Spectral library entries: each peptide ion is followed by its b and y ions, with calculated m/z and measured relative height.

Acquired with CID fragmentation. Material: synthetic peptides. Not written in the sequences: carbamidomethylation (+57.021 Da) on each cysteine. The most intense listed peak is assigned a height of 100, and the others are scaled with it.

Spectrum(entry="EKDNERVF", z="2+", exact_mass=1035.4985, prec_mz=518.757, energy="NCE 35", peakList={
    166.086: (16, "y1"),
    244.111: (1, "b4²⁺"),
    258.145: (6, "b2"),
    265.155: (10, "y2"),
    373.172: (10, "b3"),
    386.683: (6, "b6²⁺"),
    390.188: (2, "y6²⁺"),
    421.256: (37, "y3"),
    436.217: (47, "b7²⁺"),
    454.235: (49, "y7²⁺"),
    487.215: (14, "b4"),
    550.298: (19, "y4"),
    616.257: (3, "b5"),
    664.341: (36, "y5"),
    772.358: (5, "b6"),
    779.368: (100, "y6"),
    871.427: (4, "b7")
})

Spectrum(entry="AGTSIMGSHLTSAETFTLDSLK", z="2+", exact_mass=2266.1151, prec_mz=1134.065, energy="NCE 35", peakList={
    347.229: (9, "y3"),
    462.256: (11, "y4"),
    528.761: (3, "b11²⁺"),
    561.270: (1, "b6"),
    572.277: (3, "b12²⁺"),
    575.340: (8, "y5"),
    606.311: (1, "y11²⁺"),
    607.795: (3, "b13²⁺"),
    618.292: (3, "b7"),
    656.835: (3, "y12²⁺"),
    672.317: (2, "b14²⁺"),
    676.388: (17, "y6"),
    705.324: (2, "b8"),
    713.377: (5, "y13²⁺"),
    722.840: (3, "b15²⁺"),
    781.907: (9, "y14²⁺"),
    796.375: (6, "b16²⁺"),
    823.456: (13, "y7"),
    825.423: (6, "y15²⁺"),
    842.383: (28, "b9"),
    846.898: (5, "b17²⁺"),
    853.933: (11, "y16²⁺"),
    903.441: (2, "b18²⁺"),
    919.454: (29, "y17²⁺"),
    924.504: (32, "y8"),
    955.467: (51, "b10"),
    960.954: (5, "b19²⁺"),
    975.996: (12, "y18²⁺"),
    1004.470: (9, "b20²⁺"),
    1019.512: (26, "y19²⁺"),
    1053.546: (30, "y9"),
    1056.514: (35, "b11"),
    1061.012: (14, "b21²⁺"),
    1070.036: (34, "y20²⁺"),
    1098.546: (13, "y21²⁺"),
    1124.583: (51, "y10"),
    1143.546: (4, "b12"),
    1211.615: (45, "y11"),
    1214.583: (16, "b13"),
    1312.663: (100, "y12"),
    1343.626: (30, "b14"),
    1425.747: (53, "y13"),
    1444.674: (12, "b15"),
    1562.806: (45, "y14"),
    1591.742: (20, "b16"),
    1649.838: (12, "y15"),
    1692.790: (7, "b17"),
    1706.859: (43, "y16"),
    1805.874: (11, "b18"),
    1837.900: (24, "y17"),
    1920.901: (30, "b19"),
    1950.984: (1, "y18")
})

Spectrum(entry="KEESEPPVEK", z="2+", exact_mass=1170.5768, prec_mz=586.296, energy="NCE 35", peakList={
    258.145: (10, "b2"),
    276.155: (5, "y2"),
    350.661: (6, "b6²⁺"),
    387.187: (4, "b3"),
    393.206: (2, "y7²⁺"),
    399.187: (4, "b7²⁺"),
    448.722: (1, "b8²⁺"),
    457.727: (5, "y8²⁺"),
    472.277: (7, "y4"),
    474.219: (2, "b4"),
    513.243: (5, "b9²⁺"),
    522.248: (100, "y9²⁺"),
    569.329: (92, "y5"),
    603.262: (23, "b5"),
    698.372: (5, "y6"),
    700.315: (4, "b6"),
    785.404: (16, "y7"),
    797.368: (1, "b7"),
    896.436: (19, "b8"),
    914.447: (21, "y8"),
    1025.479: (18, "b9"),
    1043.489: (31, "y9")
})

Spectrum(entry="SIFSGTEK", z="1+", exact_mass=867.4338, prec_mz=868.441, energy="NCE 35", peakList={
    276.155: (3, "y2"),
    348.192: (3, "b3"),
    377.203: (11, "y3"),
    434.225: (24, "y4"),
    435.224: (4, "b4"),
    492.245: (2, "b5"),
    521.257: (55, "y5"),
    593.293: (6, "b6"),
    668.325: (100, "y6"),
    722.336: (15, "b7"),
    781.409: (4, "y7")
})

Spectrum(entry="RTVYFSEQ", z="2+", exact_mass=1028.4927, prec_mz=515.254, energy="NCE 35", peakList={
    147.076: (8, "y1"),
    258.156: (21, "b2"),
    276.119: (13, "y2"),
    357.224: (23, "b3"),
    363.151: (45, "y3"),
    377.698: (2, "b6²⁺"),
    442.219: (5, "b7²⁺"),
    520.288: (9, "b4"),
    667.356: (83, "b5"),
    673.283: (19, "y5"),
    754.388: (34, "b6"),
    772.351: (3, "y6"),
    883.431: (100, "b7")
})

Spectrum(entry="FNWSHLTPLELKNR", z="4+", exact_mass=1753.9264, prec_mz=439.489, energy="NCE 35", peakList={
    262.119: (13, "b2"),
    289.162: (5, "y2"),
    290.512: (2, "y7³⁺"),
    386.737: (2, "y6²⁺"),
    407.575: (7, "y10³⁺"),
    417.257: (5, "y3"),
    485.788: (4, "y8²⁺"),
    498.612: (56, "y12³⁺"),
    535.230: (1, "b4"),
    536.627: (100, "y13³⁺"),
    542.330: (7, "y9²⁺"),
    548.782: (1, "b9²⁺"),
    610.859: (3, "y10²⁺"),
    613.304: (3, "b10²⁺"),
    654.375: (7, "y11²⁺"),
    659.383: (6, "y5"),
    869.520: (1, "y7"),
    886.421: (1, "b7")
})